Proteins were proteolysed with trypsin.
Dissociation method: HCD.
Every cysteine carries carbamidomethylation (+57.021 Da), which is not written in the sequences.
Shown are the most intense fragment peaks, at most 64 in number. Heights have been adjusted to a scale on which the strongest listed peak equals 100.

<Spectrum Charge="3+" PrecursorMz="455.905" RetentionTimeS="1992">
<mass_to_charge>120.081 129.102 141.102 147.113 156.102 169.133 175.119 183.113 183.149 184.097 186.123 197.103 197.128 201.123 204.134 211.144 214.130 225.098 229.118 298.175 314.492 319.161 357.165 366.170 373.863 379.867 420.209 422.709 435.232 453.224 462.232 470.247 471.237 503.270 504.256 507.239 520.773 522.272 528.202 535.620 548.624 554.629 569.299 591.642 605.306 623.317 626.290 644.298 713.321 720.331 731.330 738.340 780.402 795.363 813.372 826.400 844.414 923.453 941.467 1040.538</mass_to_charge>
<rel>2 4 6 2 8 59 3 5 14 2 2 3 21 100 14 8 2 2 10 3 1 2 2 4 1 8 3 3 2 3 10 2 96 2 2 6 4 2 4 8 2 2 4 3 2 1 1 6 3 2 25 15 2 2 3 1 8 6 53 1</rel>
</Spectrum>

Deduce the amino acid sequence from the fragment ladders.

The precursor ion (m/z 455.905, charge 3+) has a neutral mass of 1364.693 Da.

y ladder from the C-terminus, baseline water + proton = 19.018:
y1 147.113: +128.095 = K
y2 204.134: +57.021 = G
y3 319.161: +115.027 = tentatively D
y4 420.209: +101.048 = T
y5 507.239: +87.030 = S
y6 644.298: +137.059 = H
y7 731.330: +87.032 = S
y8 844.414: +113.084 = L/I
y9 941.467: +97.053 = P
y10 1040.538: +99.071 = V
From the last y ion to the whole peptide (MH+): 325.16 = a stretch that the mass alone does not identify

Putting the steps together: {325.16}VPLSHST{115.027}GK. This is not a full sequence. Any L could be I.

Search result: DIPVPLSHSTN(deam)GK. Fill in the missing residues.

The gap of 325.16 is DIP, calculated 325.164.
The gap of 115.027 is N(deam), calculated 115.027.
Peptide mass: 1364.694 Da (calculated).

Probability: 0.99
Identified fragments:
- 201.123: a2
- 471.237: y9++
- 169.133: internal PV-CO
- 941.467: y9
- 731.330: y7
- 197.128: internal PV
- 183.149: internal IP-CO
- 204.134: y2
- 462.232: y9-H2O++
- 229.118: b2
- 379.867: y11+++
- 211.144: internal IP
- 844.414: y8
- 923.453: y9-H2O
- 507.239: y5
- 644.298: y6
- 366.170: y7++
- 520.773: y10++
- 129.102: y1-H2O
- 569.299: y11++
- 197.103: internal SH-CO
- 422.709: y8++
- 298.175: a3
- 713.321: y7-H2O
- 420.209: y4
- 225.098: internal SH
- 147.113: y1
- 435.232: internal PLSH
- 186.123: y2-H2O
- 319.161: y3
- 357.165: y7-H2O++
- 826.400: y8-H2O
- 626.290: y6-H2O
- 623.317: internal PLSHST
- 1040.538: y10